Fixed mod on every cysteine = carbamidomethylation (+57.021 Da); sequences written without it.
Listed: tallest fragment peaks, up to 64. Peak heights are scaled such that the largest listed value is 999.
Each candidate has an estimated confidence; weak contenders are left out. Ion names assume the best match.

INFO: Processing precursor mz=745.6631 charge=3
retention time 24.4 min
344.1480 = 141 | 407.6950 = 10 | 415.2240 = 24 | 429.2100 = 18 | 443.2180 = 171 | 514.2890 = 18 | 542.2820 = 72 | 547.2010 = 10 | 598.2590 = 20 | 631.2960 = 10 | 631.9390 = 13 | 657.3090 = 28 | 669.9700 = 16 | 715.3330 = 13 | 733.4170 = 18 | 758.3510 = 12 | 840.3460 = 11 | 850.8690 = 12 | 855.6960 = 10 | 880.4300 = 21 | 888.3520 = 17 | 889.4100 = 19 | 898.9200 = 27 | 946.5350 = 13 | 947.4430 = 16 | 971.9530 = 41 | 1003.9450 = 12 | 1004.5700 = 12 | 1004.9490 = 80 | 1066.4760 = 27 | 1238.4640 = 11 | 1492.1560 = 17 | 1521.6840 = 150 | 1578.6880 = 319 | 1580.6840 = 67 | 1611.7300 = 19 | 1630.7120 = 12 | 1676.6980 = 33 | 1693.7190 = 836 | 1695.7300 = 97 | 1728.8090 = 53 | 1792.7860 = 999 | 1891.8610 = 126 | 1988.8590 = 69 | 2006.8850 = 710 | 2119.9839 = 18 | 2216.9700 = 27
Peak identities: 880.4300 -> y7; 1521.6840 -> y13; 1578.6880 -> y14; 1693.7190 -> y15; 1792.7860 -> y16; 1891.8610 -> y17; 2006.8850 -> y18; 1003.9450 -> y18++; 2119.9839 -> y19; 344.1480 -> b3; 443.2180 -> b4; 542.2820 -> b5; 657.3090 -> b6; 1676.6980 -> y15-NH3; 1988.8590 -> y18-H2O; 971.9530 -> y18-CH4SO++; 514.2890 -> a5
Top hit: DIDVVDGPNDEGEM[Oxidation]FERPGK (tentative, 50%) / DIDVVDGPNDEGEMFERP[Oxidation]GK (speculative, 35%)
The doubt is over which residue is modified.

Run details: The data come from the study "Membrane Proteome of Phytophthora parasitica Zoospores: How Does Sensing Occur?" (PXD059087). Material from Phytophthora nicotianae was analysed. Experimental condition: material: zoospore flagella membrane fraction; time: zoospore stage; medium: V8 liquid medium, then 2% water agar for 7 days, zoospores released in water; extract: membrane-enriched (Mem-PER), SDS-PAGE gel band in-gel tryptic digest. The protease used was trypsin. Note that the instrument was timsTOF Pro.